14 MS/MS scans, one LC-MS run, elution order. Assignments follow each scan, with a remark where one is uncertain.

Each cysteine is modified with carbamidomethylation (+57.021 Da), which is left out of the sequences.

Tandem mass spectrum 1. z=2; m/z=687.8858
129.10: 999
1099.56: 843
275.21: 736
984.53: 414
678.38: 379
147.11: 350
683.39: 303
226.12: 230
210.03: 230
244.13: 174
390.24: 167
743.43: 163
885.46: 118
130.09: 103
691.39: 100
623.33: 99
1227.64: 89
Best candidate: VRQALDMAVDKK isolated at M+1 (prob. 90%)
Mods: none
Share of listed intensity explained: 85%
Backbone bonds with an ion: 5 of 11
Precursor neutral mass: 1373.757 Da (M+1 peak)
Peak assignments: 129.10: y1-H2O, 1099.56: b10, 275.21: y2, 984.53: b9, 678.38: p-H2O++, 147.11: y1, 683.39: b6, 244.13: internal DK, 390.24: y3, 885.46: b8, 130.09: y1-NH3, 1227.64: b11

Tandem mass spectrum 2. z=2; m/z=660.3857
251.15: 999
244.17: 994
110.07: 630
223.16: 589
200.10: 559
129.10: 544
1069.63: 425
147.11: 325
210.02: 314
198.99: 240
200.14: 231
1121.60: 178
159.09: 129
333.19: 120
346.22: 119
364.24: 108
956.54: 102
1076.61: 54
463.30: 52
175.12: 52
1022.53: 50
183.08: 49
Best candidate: HLLVVSALGADPK (prob. 60%) / HLLVISAVGADPK (prob. 25%) / another sequence or form (prob. 15%)
Precursor neutral mass: 1318.757 Da
Peak assignments (first sequence): 251.15: b2, 244.17: y2, 110.07: immonium H, 223.16: a2, 129.10: y1-H2O, 1069.63: y11, 147.11: y1, 346.22: b3-H2O, 364.24: b3, 956.54: y10, 1076.61: b11, 463.30: b4

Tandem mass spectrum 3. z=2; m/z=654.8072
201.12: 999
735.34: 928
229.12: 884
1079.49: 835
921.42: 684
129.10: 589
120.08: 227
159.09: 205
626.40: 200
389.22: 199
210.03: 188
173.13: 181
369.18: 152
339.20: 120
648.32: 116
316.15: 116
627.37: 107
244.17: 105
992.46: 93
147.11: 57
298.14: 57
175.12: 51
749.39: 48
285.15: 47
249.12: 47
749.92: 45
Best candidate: VESAWSCVRVD isolated at M+1 (prob. 99%)
Mods: only the fixed ones
Share of listed intensity explained: 72%
Backbone bonds with an ion: 6 of 10
Precursor neutral mass: 1307.600 Da (M+1 peak)
Peak assignments: 201.12: a2, 735.34: y6, 229.12: b2, 1079.49: y9, 921.42: y7, 159.09: immonium W, 389.22: y3, 369.18: b4-H2O, 648.32: y5, 316.15: b3, 992.46: y8, 298.14: b3-H2O

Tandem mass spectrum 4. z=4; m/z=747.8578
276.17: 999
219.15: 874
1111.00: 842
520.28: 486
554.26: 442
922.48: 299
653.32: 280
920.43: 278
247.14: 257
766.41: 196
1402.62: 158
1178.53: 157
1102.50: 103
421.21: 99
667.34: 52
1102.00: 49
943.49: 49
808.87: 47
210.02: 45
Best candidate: VFYEKVPAGDTYTISHSSTSYVYDTR isolated at M+2 (prob. 90%)
Mods: none
Share of listed intensity explained: 88%
Backbone bonds with an ion: 9 of 25
Precursor neutral mass: 2987.402 Da (M+2 peak)
Peak assignments: 276.17: y2, 219.15: a2, 1111.00: y20++, 520.28: internal YEKV, 554.26: y4, 653.32: y5, 247.14: b2, 766.41: b6, 1402.62: y12, 1178.53: y10, 1102.50: y20-NH3++, 421.21: internal YEK, 667.34: b5, 1102.00: y20-H2O++, 808.87: y14++

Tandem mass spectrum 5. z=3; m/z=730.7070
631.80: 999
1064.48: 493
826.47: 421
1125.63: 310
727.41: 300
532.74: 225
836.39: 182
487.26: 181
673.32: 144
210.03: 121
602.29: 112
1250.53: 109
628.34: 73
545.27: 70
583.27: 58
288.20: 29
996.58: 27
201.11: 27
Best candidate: RAGTIEVVIGEPMYAN[Deamidated]GTGPR isolated at M+1 (prob. 90%)
Mods: deamidation on N16
Share of listed intensity explained: 66%
Backbone bonds with an ion: 10 of 20
Precursor neutral mass: 2189.099 Da (M+1 peak)
Peak assignments: 1064.48: y10, 826.47: b8, 1125.63: b11, 727.41: b7, 532.74: y10++, 836.39: y8, 487.26: y5, 673.32: y7, 602.29: y6, 1250.53: y12, 628.34: b6, 996.58: b10

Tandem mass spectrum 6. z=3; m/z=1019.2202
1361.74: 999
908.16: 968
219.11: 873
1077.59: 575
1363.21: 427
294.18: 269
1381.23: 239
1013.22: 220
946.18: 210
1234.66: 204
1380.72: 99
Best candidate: AFLPGSLVDVRPVRDTTHLEGKELEFK isolated at M+2 (prob. 60%) / another sequence or form (prob. 40%)
Precursor neutral mass: 3054.639 Da (M+2 peak)
Peak assignments: 1361.74: y24++, 908.16: y24+++, 219.11: b2, 1077.59: y18++, 294.18: y2, 1381.23: b25++ isotope, 1380.72: b25++

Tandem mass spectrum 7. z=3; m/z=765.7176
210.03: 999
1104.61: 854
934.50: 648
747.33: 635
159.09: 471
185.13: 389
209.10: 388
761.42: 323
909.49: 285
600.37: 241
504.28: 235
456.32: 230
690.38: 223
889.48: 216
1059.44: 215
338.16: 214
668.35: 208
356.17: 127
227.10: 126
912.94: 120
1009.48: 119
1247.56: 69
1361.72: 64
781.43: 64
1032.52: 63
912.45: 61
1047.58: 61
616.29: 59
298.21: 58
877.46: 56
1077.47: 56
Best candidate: HAFPYMWGSIGIGYNPEKVK isolated at M+1 (prob. 99%)
Mods: none
Share of listed intensity explained: 57%
Backbone bonds with an ion: 11 of 19
Precursor neutral mass: 2294.131 Da (M+1 peak)
Peak assignments: 1104.61: y10, 934.50: y8, 747.33: b6, 159.09: immonium W, 209.10: b2, 600.37: y5, 1059.44: b9-H2O, 338.16: b3-H2O, 356.17: b3, 227.10: internal PE, 912.94: y16-NH3++, 1247.56: b11, 1361.72: y13, 912.45: y16-H2O++, 1047.58: y9, 616.29: b5, 877.46: y7, 1077.47: b9

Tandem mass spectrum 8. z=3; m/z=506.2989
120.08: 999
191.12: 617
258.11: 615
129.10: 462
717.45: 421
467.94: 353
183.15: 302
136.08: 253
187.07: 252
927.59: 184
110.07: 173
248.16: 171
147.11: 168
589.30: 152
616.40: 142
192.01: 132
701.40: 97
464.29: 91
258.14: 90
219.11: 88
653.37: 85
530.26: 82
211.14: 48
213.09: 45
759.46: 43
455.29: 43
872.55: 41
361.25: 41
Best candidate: AFGEALPLTGVVLTK isolated at M+1 (prob. 99%)
Mods: none
Share of listed intensity explained: 79%
Backbone bonds with an ion: 7 of 14
Precursor neutral mass: 1515.875 Da (M+1 peak)
Peak assignments: 120.08: immonium F, 191.12: a2, 258.11: internal GEA, 129.10: y1-H2O, 717.45: y7, 183.15: internal LP-CO, 187.07: internal GE, 927.59: y9, 248.16: y2, 147.11: y1, 589.30: b6, 616.40: y6, 464.29: y9++, 258.14: internal TGV, 219.11: b2, 211.14: internal LP, 455.29: y9-H2O++, 361.25: y3

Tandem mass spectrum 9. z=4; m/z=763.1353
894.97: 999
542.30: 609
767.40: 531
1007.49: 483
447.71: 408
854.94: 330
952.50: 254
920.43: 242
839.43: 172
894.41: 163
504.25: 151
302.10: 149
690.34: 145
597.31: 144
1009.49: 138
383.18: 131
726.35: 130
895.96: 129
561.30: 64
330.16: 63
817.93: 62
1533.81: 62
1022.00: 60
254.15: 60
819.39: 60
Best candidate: QRLHDDELPYFTPGDQALLLEVGEHR isolated at M+1 (prob. 90%)
Mods: none
Share of listed intensity explained: 42%
Backbone bonds with an ion: 8 of 25
Precursor neutral mass: 3048.512 Da (M+1 peak)
Peak assignments: 767.40: y14++, 1007.49: b8, 447.71: b7++, 839.43: y7, 894.41: b7, 504.25: b8++, 597.31: y5, 383.18: b6++, 726.35: y6, 817.93: y15++, 1533.81: y14

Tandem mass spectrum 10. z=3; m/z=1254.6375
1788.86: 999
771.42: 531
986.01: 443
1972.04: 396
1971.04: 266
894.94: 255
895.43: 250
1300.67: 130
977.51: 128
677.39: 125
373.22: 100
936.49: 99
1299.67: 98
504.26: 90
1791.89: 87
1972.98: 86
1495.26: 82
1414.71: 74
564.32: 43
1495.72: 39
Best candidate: LAHELLADLHKETVDWVPNYDGTEQIPAVMPTR isolated at M+3 (prob. 90%)
Mods: none
Share of listed intensity explained: 87%
Backbone bonds with an ion: 9 of 32
Precursor neutral mass: 3760.891 Da (M+3 peak)
Peak assignments: 1788.86: y16, 771.42: y7, 986.01: b17++, 1972.04: b17 isotope, 1971.04: b17, 894.94: y16++, 1300.67: b23-H2O++, 977.51: b17-NH3++, 677.39: b6, 373.22: y3, 936.49: b16++, 1299.67: y12, 504.26: y4, 1414.71: y13, 564.32: b5

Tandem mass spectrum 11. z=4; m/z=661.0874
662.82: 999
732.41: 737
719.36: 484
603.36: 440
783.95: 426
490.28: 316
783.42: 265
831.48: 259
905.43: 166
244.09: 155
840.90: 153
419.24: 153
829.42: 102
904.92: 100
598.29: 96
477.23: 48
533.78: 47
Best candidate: RM[Oxidation]PSGGTIHIEEIQDQVELALMR isolated at M+2 (prob. 95%)
Mods: oxidation on M2
Share of listed intensity explained: 84%
Backbone bonds with an ion: 11 of 22
Precursor neutral mass: 2640.320 Da (M+2 peak)
Peak assignments: 662.82: b12++, 732.41: y6, 719.36: b13++, 603.36: y5, 490.28: y4, 831.48: y7, 905.43: b16++ isotope, 244.09: internal QD, 840.90: b15++, 419.24: y3, 904.92: b16++, 598.29: b11++, 477.23: b9++, 533.78: b10++

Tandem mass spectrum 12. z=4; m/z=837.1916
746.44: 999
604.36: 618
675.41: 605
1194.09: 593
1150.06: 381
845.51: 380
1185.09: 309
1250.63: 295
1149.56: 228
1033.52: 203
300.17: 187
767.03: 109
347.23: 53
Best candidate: LWLEEGGAKPAFVSGHSLGEYSALVAAGSISLK isolated at M+1 (prob. 65%) / LWLEEGGAKPAFVSGHSLGEYSALVAAGSLSLK isolated at M+1 (prob. 25%)
Precursor neutral mass: 3344.737 Da (M+1 peak)
Peak assignments (first sequence): 746.44: y8, 604.36: y6, 675.41: y7, 1194.09: b23++, 1150.06: b22-NH3++, 845.51: y9, 1185.09: b23-H2O++, 1250.63: b24++, 1149.56: b22-H2O++, 1033.52: b20++, 300.17: b2, 347.23: y3

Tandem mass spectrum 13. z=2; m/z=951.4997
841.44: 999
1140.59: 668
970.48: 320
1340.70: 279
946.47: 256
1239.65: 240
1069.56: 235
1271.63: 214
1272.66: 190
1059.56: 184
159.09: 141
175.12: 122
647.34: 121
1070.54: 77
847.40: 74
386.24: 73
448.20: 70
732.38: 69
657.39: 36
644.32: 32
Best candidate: FGWGLTVAVEPPELETR isolated at M+1 (prob. 99%)
Mods: none
Share of listed intensity explained: 73%
Backbone bonds with an ion: 9 of 16
Precursor neutral mass: 1900.985 Da (M+1 peak)
Peak assignments: 841.44: y7, 1140.59: y10, 970.48: y8, 1340.70: y12, 1239.65: y11, 1069.56: y9, 159.09: immonium W, 175.12: y1, 647.34: y5, 448.20: b4, 644.32: b6-H2O

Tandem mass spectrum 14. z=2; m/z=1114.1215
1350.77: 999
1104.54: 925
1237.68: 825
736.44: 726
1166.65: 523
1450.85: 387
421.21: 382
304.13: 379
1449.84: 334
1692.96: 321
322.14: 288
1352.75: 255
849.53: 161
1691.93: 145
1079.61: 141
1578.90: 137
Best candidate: SSFVLNQVLASTELPLTHLR isolated at M+2 (prob. 99%)
Mods: none
Share of listed intensity explained: 76%
Backbone bonds with an ion: 10 of 19
Precursor neutral mass: 2226.228 Da (M+2 peak)
Peak assignments: 1350.77: y12, 1237.68: y11, 736.44: y6, 1166.65: y10, 1450.85: y13 isotope, 421.21: b4, 304.13: b3-H2O, 1449.84: y13, 322.14: b3, 849.53: y7, 1691.93: y15, 1079.61: y9

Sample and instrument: This one is from Pseudomonas putida KT2440. Conditions of this sample: strain: PaW85 (KT2440 isogenic); material: whole cells; genotype: truA deletion; medium: M9 glucose + casamino acids; time: mid-log phase. Proteins were cut into peptides with trypsin. Data were collected on LTQ Orbitrap XL.